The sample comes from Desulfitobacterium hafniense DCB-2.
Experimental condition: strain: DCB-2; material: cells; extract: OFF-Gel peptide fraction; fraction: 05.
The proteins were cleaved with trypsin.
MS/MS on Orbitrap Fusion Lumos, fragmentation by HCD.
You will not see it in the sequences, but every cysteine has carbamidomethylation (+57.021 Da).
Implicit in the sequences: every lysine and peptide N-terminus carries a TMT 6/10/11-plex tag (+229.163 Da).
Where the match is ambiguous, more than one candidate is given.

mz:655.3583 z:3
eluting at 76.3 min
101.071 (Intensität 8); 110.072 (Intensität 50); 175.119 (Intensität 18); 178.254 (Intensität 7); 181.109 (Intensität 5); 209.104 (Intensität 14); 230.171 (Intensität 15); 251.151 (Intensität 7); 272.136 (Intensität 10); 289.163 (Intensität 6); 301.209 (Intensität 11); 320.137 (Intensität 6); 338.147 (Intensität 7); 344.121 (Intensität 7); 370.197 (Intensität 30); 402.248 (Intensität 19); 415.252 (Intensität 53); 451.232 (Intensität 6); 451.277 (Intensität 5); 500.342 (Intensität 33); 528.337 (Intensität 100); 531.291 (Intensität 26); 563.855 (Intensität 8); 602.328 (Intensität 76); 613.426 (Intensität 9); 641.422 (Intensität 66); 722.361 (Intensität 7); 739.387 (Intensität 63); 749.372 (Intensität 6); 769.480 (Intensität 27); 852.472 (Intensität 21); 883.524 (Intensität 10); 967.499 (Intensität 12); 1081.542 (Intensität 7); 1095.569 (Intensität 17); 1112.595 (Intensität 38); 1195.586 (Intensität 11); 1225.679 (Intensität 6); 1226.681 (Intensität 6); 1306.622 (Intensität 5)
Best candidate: ANLLQNNDIHAEINR - confident
Modified residues: only the fixed ones
Mass error: +4.7 ppm
Explained intensity: 97%
Backbone bonds with an ion: 14 of 14
Protein: Hydrogenase accessory protein HypB (Dhaf_4943, B8G0K0)
Protein's organism: Desulfitobacterium hafniense
Observed mass: 1963.053 Da
Fragment annotation: y1 = 175.119, y2 = 289.163, y3 = 402.248, y4 = 531.291, y5 = 602.328, y6 = 739.387, y6++ = 370.197, y7 = 852.472, y8 = 967.499, y9 = 1081.542, y10 = 1195.586, b1 = 301.209, b2 = 415.252, b3 = 528.337, b4 = 641.422, b5 = 769.480, b6 = 883.524, b8 = 1112.595, b9 = 1225.679, y2-NH3 = 272.136, y6-NH3 = 722.361, y11-NH3 = 1306.622, b8-NH3 = 1095.569, a3 = 500.342, a4 = 613.426, int(HA-CO) = 181.109, int(HA) = 209.104, int(IH) = 251.151, int(HAE-H2O) = 320.137, int(HAE) = 338.147, int(NND) = 344.121, int(IHAE) = 451.232, imm(Q) = 101.071, imm(H) = 110.072, tag ion = 230.171, b9 13C = 1226.681